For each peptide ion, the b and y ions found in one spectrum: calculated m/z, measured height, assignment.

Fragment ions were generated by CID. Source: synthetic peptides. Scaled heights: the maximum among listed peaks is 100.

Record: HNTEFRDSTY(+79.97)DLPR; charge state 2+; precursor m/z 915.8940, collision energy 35
272.172 7 y2
353.157 2 b3
385.256 100 y3
466.200 1 y7²⁺
482.199 9 b4
500.283 5 y4
523.713 1 y8²⁺
601.764 2 y9²⁺
629.268 6 b5
675.298 6 y10²⁺
723.770 8 b11²⁺
739.819 2 y11²⁺
743.312 8 y5
780.312 6 b12²⁺
785.369 14 b6
790.343 25 y12²⁺
828.838 6 b13²⁺
844.360 20 y6
847.365 17 y13²⁺
900.396 54 b7
931.392 56 y7
987.428 2 b8
1046.419 11 y8
1088.476 1 b9
1202.520 3 y9
1331.505 8 b10
1349.589 27 y10
1446.532 85 b11
1478.631 2 y11
1559.616 17 b12
1579.679 4 y12
1656.669 3 b13

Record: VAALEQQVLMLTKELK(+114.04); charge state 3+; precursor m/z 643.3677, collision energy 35
242.150 5 b3
261.156 10 y1
355.234 3 b4
374.240 2 y2
423.258 2 y6²⁺
484.277 2 b5
488.778 2 y7²⁺
503.282 2 y3
545.320 3 y8²⁺
594.855 1 y9²⁺
612.335 2 b6
631.377 8 y4
658.884 1 y10²⁺
713.410 3 b13²⁺
722.913 9 y11²⁺
732.425 11 y5
740.394 3 b7
777.932 11 b14²⁺
787.435 37 y12²⁺
834.474 8 b15²⁺
839.462 7 b8
843.977 16 y13²⁺
845.509 8 y6
879.495 100 y14²⁺
915.014 27 y15²⁺
952.546 5 b9
976.550 5 y7
1083.587 4 b10
1089.634 2 y8

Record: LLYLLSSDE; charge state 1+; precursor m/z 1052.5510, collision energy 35
350.119 2 y3
390.239 26 b3
437.151 6 y4
503.323 46 b4
550.235 23 y5
616.407 92 b5
663.320 28 y6
703.439 42 b6
790.471 26 b7
826.383 36 y7
905.498 100 b8
939.467 4 y8

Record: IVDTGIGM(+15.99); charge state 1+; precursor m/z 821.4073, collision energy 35
328.187 5 b3
336.159 7 y3
393.180 16 y4
429.234 2 b4
486.256 23 b5
494.228 34 y5
599.340 100 b6
609.255 49 y6
656.361 44 b7
708.323 3 y7

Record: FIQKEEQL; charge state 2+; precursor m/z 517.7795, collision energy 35
259.160 2 b4²⁺
260.160 7 y2
261.160 46 b2
387.703 11 y6²⁺
388.203 4 b6²⁺
389.218 18 b3
444.245 21 y7²⁺
452.232 86 b7²⁺
646.356 34 b5
774.399 100 y6
775.398 50 b6
903.457 20 b7

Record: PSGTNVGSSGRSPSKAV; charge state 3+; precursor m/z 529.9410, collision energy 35
185.092 5 b2
189.123 7 y2
242.114 2 b3
294.671 1 y6²⁺
343.161 4 b4
401.233 3 y8²⁺
444.749 6 y9²⁺
457.204 12 b5
488.265 7 y10²⁺
500.744 11 b11²⁺
501.303 9 y5
516.775 23 y11²⁺
544.260 3 b12²⁺
556.273 6 b6
566.309 15 y12²⁺
588.335 4 y6
592.786 3 b13²⁺
613.294 7 b7
623.331 17 y13²⁺
636.302 17 b14²⁺
673.855 6 y14²⁺
700.326 89 b8
702.365 100 y15²⁺
735.868 9 b16²⁺
744.436 2 y7
745.882 100 y16²⁺
787.358 3 b9
801.458 3 y8
844.380 6 b10
888.490 3 y9
975.522 1 y10
1000.481 3 b11
1032.543 5 y11

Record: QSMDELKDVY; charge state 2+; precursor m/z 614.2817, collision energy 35
182.081 20 y1
216.098 4 b2
281.150 6 y2
347.138 2 b3
396.177 3 y3
416.697 1 b7²⁺
462.165 4 b4
474.211 19 b8²⁺
506.736 8 y8²⁺
524.271 100 y4
550.252 1 y9²⁺
591.208 11 b5
637.356 17 y5
704.292 16 b6
766.398 12 y6
832.387 8 b7
881.425 12 y7
947.414 15 b8
1012.466 12 y8
1046.482 39 b9
1099.498 2 y9

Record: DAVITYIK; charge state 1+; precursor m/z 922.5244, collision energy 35
286.140 8 b3
399.224 10 b4
423.260 25 y3
500.271 17 b5
524.308 53 y4
637.392 32 y5
663.335 58 b6
736.460 10 y6
776.419 43 b7
807.497 100 y7

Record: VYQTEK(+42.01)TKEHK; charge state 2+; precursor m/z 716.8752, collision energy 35
263.139 13 b2
284.172 33 y2
391.198 14 b3
413.214 17 y3
492.245 6 b4
521.780 14 y8²⁺
541.309 22 y4
575.293 3 b9²⁺
585.809 49 y9²⁺
621.288 11 b5
642.357 40 y5
643.822 85 b10²⁺
667.341 46 y10²⁺
791.393 11 b6
812.462 48 y6
892.441 11 b7
941.505 35 y7
1020.536 15 b8
1042.553 89 y8
1149.579 100 b9
1170.611 18 y9
1286.638 25 b10

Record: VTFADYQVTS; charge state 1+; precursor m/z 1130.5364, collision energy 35
434.225 2 y4
534.256 3 b5
697.319 7 b6
712.315 3 y6
783.352 3 y7
825.378 33 b7
924.446 100 b8
930.420 5 y8
1025.494 45 b9